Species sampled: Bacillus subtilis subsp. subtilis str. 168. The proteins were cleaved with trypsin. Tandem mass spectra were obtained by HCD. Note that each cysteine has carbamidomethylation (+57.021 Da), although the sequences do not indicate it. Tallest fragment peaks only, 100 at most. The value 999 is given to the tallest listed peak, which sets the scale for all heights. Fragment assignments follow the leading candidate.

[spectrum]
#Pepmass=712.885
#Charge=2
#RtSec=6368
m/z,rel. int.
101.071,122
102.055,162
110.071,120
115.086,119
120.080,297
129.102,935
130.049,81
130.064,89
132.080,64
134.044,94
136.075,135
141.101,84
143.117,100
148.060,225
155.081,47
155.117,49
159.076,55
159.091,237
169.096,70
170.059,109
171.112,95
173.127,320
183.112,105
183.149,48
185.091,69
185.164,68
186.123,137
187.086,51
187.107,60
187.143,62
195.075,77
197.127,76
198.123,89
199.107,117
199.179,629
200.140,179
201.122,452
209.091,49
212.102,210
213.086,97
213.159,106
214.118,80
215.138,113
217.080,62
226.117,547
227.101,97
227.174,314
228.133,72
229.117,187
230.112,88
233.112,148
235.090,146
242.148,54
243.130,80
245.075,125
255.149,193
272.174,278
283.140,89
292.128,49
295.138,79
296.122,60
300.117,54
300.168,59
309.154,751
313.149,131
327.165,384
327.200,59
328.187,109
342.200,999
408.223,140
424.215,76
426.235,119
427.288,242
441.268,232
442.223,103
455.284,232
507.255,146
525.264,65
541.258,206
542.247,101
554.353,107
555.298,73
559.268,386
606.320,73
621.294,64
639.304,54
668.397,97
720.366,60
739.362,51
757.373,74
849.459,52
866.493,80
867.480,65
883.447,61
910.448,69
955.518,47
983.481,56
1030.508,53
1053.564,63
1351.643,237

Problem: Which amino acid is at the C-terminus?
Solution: D, aspartate.

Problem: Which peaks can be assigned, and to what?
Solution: 134.044 [y1+] | 233.112 [y2+] | 559.268 [y5+] | 757.373 [y7+] | 227.174 [b2+] | 342.200 [b3+] | 455.284 [b4+] | 554.353 [b5+] | 668.397 [b6+] | 866.493 [b8+] | 541.258 [y5-H2O+] | 542.247 [y5-NH3+] | 739.362 [y7-H2O+] | 849.459 [b8-NH3+] | 199.179 [a2+] | 427.288 [a4+] | 295.138 [internal NPT-H2O] | 309.154 [internal TPQ-H2O] | 313.149 [internal NPT] | 327.165 [internal TPQ] | 327.200 [internal IVN] | 328.187 [internal DIV] | 424.215 [internal PTPQ] | 426.235 [internal PQTV] | 441.268 [internal IDIV] | 525.264 [internal PTPQT] | 101.071 [immonium Q]

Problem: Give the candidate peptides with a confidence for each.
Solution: {"LIDIVNPTPQTVD": 0.99}

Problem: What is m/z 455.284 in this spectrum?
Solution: m/z 455.284 is due to b4+, that is, the first 4 residues (LIDI), charge 1+.

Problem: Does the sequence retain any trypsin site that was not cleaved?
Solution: None were missed.

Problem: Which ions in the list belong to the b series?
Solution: b2, b3, b4, b5, b6 and b8.